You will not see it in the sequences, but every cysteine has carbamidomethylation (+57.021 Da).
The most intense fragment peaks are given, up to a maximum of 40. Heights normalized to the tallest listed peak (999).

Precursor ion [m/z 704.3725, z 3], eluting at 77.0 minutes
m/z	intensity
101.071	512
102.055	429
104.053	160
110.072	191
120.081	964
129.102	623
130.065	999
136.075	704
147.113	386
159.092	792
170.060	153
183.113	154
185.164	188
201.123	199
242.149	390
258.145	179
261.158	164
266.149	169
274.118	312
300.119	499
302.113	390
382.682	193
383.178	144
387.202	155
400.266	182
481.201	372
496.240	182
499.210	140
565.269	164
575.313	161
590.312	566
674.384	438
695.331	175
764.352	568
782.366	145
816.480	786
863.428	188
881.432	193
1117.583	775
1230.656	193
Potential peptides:
1) QAPSDPVSVLN[Deamidated]WLLSDLQK | 90%
Modified residues: deamidation on N11
Precursor error: +0.5 ppm
Matched intensity: 61%
Protein's organism: Homo sapiens
Precursor neutral mass: 2110.096 Da
Matched peaks: Imm-W (159.092) | y7+ (816.480) | y9+ (1117.583) | y1-H2O+ (129.102) | b8-H2O+ (764.352) | y5+ (590.312) | a1+ (101.071) | internal PSD (300.119) | internal N[Deamidated]W (302.113) | internal LQ (242.149) | y1+ (147.113) | b5-H2O+ (481.201) | internal N[Deamidated]W-CO (274.118) | internal LS (201.123) | y10+ (1230.656) | b9+ (881.432) | b9-H2O+ (863.428) | internal PSDPV (496.240) | y2-NH3+ (258.145) | b7+ (695.331) | internal LS-H2O (183.113) | b8+ (782.366) | b5+ (499.210)

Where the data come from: Sample organism: Homo sapiens. The sample: material: ejaculated spermatozoa. For digestion, trypsin was used. Fragmentation technique: HCD.